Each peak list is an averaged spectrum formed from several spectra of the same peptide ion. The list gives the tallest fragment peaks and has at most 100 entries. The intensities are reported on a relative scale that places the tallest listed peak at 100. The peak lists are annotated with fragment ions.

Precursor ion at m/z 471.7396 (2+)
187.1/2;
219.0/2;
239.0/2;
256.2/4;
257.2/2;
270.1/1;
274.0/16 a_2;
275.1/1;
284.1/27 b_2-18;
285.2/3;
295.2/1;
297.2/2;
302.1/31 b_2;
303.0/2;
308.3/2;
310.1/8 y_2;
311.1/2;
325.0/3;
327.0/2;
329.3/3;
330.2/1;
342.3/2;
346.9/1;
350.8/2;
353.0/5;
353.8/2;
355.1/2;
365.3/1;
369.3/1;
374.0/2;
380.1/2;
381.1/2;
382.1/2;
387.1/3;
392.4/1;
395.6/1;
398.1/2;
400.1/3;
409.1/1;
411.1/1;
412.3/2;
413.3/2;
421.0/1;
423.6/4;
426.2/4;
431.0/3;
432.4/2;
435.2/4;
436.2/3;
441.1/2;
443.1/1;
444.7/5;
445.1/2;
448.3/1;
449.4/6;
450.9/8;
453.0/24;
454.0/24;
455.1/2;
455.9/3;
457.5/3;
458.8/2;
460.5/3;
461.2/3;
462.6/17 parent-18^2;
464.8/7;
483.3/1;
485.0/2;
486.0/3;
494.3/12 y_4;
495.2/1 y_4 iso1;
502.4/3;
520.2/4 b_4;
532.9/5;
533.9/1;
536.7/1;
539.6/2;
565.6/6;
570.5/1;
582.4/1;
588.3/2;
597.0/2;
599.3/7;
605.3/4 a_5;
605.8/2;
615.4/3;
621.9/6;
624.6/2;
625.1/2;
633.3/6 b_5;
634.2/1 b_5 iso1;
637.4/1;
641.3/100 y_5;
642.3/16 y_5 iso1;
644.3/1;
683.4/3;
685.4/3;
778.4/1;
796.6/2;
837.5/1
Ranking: {"DWFAIYK": 0.95}
Formula: C48H63N9O11

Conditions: Sampled organism(s): Schizosaccharomyces pombe. Fragmentation | CID. Fragment masses are of low resolution, good to about 0.5 m/z.